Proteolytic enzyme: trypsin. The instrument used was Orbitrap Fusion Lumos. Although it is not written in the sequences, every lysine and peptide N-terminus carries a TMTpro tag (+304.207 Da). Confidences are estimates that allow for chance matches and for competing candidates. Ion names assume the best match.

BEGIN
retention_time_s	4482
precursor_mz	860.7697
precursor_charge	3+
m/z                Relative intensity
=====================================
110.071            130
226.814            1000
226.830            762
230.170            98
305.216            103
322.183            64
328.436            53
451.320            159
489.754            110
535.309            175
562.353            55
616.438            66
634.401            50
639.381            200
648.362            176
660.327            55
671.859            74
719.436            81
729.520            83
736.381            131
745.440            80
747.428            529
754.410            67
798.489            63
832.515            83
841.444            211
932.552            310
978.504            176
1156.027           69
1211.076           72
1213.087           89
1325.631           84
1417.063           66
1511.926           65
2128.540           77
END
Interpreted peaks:
110.071: Imm-H
305.216: cleaved tag
451.320: y1
489.754: y6^2
535.309: b7^2
562.353: b3
639.381: y3
671.859: b9^2
736.381: b10^2
754.410: y4
841.444: y5
932.552: b6
978.504: y6
Putative IDs:
- TVGWIAHWSEMHSDGMK: 99%
Modifications: only the fixed ones
Molecular formula: C103[13C]14H176N26[15N]4O31S2
Calculated monoisotopic mass: 2579.2910 Da
Share of listed intensity explained: 34%
Bond coverage: 10 of 16
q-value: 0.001
Neutral mass: 2579.287 Da
Residues whose order the peaks leave open: T1-G3, W4-A6, W8-S9, G15-M16